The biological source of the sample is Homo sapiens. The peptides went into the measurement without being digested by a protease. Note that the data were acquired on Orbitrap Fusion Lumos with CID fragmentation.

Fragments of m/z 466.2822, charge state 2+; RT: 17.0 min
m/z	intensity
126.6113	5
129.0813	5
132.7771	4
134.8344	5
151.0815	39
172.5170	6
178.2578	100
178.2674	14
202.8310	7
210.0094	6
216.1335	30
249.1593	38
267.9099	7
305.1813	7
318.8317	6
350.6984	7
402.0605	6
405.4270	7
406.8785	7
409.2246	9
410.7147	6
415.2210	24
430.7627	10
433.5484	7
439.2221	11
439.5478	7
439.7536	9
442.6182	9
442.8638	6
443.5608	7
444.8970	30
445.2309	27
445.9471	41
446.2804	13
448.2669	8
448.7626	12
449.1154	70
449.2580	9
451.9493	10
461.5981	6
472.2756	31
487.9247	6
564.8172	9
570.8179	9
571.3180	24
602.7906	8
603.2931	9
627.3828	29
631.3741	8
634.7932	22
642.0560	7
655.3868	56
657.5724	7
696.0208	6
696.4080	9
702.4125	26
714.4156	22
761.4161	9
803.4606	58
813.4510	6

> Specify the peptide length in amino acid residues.
9 amino acid residues.

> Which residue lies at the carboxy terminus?
A = alanine.

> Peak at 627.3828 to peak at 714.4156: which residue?
Gap: 87.0328 | Match: serine (S) | Residue mass: 87.0320

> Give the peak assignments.
305.1813 (y3), 631.3741 (y6), 702.4125 (y7), 803.4606 (y8), 627.3828 (b6), 714.4156 (b7), 696.4080 (b7-H2O)

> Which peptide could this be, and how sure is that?
KTANIVSKA
Conf.: high, 99%

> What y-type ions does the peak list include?
y3, y6, y7 and y8.